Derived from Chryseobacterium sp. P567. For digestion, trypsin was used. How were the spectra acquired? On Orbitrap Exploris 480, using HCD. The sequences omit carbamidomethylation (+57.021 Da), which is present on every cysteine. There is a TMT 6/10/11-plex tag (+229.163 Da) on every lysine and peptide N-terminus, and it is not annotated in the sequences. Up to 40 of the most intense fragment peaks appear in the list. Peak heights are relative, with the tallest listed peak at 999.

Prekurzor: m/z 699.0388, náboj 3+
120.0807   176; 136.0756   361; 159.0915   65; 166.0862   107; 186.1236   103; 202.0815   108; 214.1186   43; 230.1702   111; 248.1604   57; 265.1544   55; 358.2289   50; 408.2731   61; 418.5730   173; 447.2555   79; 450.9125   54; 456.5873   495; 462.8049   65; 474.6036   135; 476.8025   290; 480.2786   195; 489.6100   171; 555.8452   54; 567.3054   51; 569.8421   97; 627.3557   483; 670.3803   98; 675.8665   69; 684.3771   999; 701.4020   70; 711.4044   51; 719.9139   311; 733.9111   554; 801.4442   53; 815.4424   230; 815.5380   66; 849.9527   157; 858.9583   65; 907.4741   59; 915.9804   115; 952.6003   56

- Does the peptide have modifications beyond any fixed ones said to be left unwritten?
  Modifications to report: none.

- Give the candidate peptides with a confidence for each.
  KVEHWDNVYSNVF, 99%

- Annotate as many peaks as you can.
  684.38 = b(7) 2+, 733.91 = b(8) 2+, 627.36 = b(6) 2+, 136.08 = imm(Y), 476.80 = b(4) 2+, 815.44 = b(9) 2+, 120.08 = imm(F), 849.95 = b(10)-H2O 2+, 915.98 = b(11) 2+, 230.17 = cleaved tag, 202.08 = SN internal, 166.09 = y(1), 186.12 = NV-CO internal, 569.84 = b(5) 2+, 675.87 = b(7)-NH3 2+, 815.54 = b(3), 858.96 = b(10) 2+, 159.09 = imm(W), 408.27 = b(3) 2+, 907.47 = b(11)-NH3 2+, 952.60 = b(4), 265.15 = y(2), 214.12 = NV internal

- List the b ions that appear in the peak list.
  b3, b4, b5, b6, b7, b8, b9, b10 and b11.

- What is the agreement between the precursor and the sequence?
  Theoretical m/z = 699.0386, thus error = +0.3 ppm.

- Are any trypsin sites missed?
  1 missed: after K1.